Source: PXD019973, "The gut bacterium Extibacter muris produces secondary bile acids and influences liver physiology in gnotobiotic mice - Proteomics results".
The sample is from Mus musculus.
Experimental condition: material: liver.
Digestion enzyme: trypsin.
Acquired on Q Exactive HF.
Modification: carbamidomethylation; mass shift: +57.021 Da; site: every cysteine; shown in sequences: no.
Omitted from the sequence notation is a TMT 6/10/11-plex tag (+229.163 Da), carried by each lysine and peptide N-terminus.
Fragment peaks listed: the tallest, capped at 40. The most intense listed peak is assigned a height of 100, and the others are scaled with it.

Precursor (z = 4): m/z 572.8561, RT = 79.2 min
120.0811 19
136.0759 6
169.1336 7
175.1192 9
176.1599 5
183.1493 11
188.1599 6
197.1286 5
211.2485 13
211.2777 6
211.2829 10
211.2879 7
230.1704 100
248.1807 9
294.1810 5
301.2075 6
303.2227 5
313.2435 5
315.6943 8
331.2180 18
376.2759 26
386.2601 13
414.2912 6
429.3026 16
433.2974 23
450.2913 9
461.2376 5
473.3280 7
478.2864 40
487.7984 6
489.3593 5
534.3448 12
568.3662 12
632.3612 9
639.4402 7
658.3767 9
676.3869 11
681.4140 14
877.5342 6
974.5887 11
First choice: TFPTPIAKPPVFTGK
Probability: 99%
Modified residues: only the fixed ones | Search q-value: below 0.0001 | Measured neutral mass: 2287.395 Da
Fragment matches: imm(F) (120.0811) | int(PV-CO) (169.1336) | int(PV) (197.1286) | whole tag (230.1704) | int(PPV) (294.1810) | a1 (303.2227) | b1 (331.2180) | y1 (376.2759) | int(AK) (429.3026) | y2 (433.2974) | a2 (450.2913) | b2 (478.2864) | y7^2+ (487.7984) | y3 (534.3448) | int(PIAK) (639.4402) | b4-H2O (658.3767) | b4 (676.3869) | y4 (681.4140) | y6 (877.5342) | y7 (974.5887)